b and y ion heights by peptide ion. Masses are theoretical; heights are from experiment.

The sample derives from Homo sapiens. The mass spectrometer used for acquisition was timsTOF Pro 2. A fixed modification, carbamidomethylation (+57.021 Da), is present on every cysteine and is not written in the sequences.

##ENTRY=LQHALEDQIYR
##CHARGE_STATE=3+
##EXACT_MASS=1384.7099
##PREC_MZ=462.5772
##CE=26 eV
| mz | rel_int | Annotation |
| --- | --- | --- |
| 282.169 | 36 | b5++ |
| 338.182 | 43 | y2 |
| 379.209 | 30 | b3 |
| 404.203 | 37 | b7++ |
| 450.246 | 59 | b4 |
| 451.266 | 100 | y3 |
| 563.330 | 28 | b5 |
| 579.325 | 32 | y4 |
| 692.373 | 13 | b6 |
| 694.352 | 7 | y5 |
| 935.458 | 12 | b8 |
| 936.479 | 10 | y7 |
| 1007.516 | 21 | y8 |

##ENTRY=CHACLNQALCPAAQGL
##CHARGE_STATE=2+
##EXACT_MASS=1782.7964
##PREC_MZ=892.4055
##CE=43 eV
| mz | rel_int | Annotation |
| --- | --- | --- |
| 529.165 | 43 | b4 |
| 556.309 | 100 | y6 |
| 642.249 | 50 | b5 |
| 716.340 | 38 | y7 |
| 756.292 | 43 | b6 |
| 884.350 | 58 | b7 |
| 955.387 | 31 | b8 |
| 1068.471 | 30 | b9 |
| 1228.502 | 48 | b10 |

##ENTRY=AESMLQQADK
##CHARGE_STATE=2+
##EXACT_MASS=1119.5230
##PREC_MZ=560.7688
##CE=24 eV
| mz | rel_int | Annotation |
| --- | --- | --- |
| 288.119 | 55 | b3 |
| 333.177 | 56 | y3 |
| 461.235 | 62 | y4 |
| 532.244 | 54 | b5 |
| 589.294 | 52 | y5 |
| 702.378 | 44 | y6 |
| 788.361 | 76 | b7 |
| 833.419 | 37 | y7 |
| 920.451 | 100 | y8 |